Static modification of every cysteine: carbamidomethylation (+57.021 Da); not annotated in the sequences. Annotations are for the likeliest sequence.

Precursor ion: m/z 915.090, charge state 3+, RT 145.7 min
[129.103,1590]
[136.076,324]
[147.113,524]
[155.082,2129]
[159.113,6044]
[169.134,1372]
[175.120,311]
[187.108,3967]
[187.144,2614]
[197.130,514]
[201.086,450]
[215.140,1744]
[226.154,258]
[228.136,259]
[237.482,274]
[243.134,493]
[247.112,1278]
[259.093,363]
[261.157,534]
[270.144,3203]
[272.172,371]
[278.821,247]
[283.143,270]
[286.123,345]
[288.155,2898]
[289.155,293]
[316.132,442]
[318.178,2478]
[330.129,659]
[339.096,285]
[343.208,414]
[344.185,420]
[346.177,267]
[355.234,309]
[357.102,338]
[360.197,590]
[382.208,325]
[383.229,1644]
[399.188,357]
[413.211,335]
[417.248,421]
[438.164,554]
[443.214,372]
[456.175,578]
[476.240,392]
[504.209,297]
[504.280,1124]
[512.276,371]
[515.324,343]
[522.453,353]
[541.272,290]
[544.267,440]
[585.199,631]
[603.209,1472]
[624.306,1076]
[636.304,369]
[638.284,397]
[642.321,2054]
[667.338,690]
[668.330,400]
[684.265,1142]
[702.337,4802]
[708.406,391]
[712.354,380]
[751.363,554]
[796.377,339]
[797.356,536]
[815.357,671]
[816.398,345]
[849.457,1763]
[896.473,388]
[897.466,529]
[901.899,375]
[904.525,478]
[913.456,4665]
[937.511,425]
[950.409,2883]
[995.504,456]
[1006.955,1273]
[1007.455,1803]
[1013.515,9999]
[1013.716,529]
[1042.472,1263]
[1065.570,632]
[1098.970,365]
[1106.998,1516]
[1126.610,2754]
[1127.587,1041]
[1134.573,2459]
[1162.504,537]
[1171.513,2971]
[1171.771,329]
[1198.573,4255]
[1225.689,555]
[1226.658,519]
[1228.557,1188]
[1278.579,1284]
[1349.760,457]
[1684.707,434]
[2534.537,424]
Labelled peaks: 147.113 (y1+ +K), 261.157 (y2+ +N), 318.178 (y3+ +G), 417.248 (y4+ +V), 504.280 (y5+ +S), 667.338 (y6+ +Y), 796.377 (y7+ +E), 950.409 (y16++), 1006.955 (y17++ +I), 1042.472 (y18++ +A), 1106.998 (y19++ +E), 1171.513 (y20++ +E), 1278.579 (y22++ +TL), 187.108 (b2+ +SV), 288.155 (b3+ +T), 129.103 (y1-H2O+), 1162.504 (y20-H2O++), 270.144 (b3-H2O+), 383.229 (b4-H2O+), 512.276 (b5-H2O+), 712.354 (b7-H2O+), 896.473 (b9-H2O+), 159.113 (a2+), 330.129 (internal EEA), 344.185 (internal TLE), 443.214 (internal LEEA), 136.076 (imm(Y)), 1007.455 (y17++ M+1)
Top hit: SVTLEEAIAEQNESERCEYSVGNK via the M+1 peak
Probability correct: 90%
Modified residues: only the fixed ones; Formula: C112H180N32O46S; Calculated mass: 2741.2450 Da; Share of listed intensity explained: 37%; Bonds covered: 14 of 23; Protein match: BCL-6 corepressor (BCOR, Q6W2J9); Protein positions: 1064-1087; Organism: Homo sapiens; Neutral mass: 2742.248 Da (M+1 peak)

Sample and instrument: The sample under study is from Homo sapiens. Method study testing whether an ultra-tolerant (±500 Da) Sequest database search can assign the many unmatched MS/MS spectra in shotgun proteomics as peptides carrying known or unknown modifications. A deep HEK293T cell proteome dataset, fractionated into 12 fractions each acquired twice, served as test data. The sample: strain: HEK293T; material: cells; method: Q Exactive, data-dependent MS/MS. Enzymatic digestion was performed using trypsin. MS/MS fragmentation: HCD.